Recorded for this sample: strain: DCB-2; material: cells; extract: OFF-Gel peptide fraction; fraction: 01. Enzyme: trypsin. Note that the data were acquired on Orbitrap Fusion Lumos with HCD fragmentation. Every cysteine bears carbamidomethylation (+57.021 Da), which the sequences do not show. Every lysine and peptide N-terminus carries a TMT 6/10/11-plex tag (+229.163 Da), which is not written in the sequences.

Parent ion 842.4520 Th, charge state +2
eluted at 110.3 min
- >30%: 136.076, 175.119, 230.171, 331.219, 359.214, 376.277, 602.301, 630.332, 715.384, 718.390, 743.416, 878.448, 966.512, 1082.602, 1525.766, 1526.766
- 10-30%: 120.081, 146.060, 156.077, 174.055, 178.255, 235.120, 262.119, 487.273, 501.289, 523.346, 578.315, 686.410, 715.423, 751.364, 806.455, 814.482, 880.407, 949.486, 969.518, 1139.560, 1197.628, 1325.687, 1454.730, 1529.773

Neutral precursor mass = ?
(m/z − 1.00728) × 2 = 1682.889 Da.

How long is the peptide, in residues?
12 residues long.

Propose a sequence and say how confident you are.
EQDIYAW(+3.99)IGSLR 0.90

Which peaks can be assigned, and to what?
136.076: imm. Y
175.119: y1
230.171: whole tag
262.119: internal AW(+3.99)
331.219: a1
359.214: b1
487.273: b2
602.301: b3
715.384: b4
718.390: y6-NH3
806.455: y7
878.448: b5
949.486: b6
969.518: y8
1082.602: y9
1139.560: b7
1197.628: y10
1325.687: y11

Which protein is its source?
Tryptophan synthase alpha chain (trpA, B8FVH7), residues 266 to 277.

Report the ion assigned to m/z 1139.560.
m/z 1139.560 is assigned as b7, that is, the first 7 residues (EQDIYAW), charge 1+.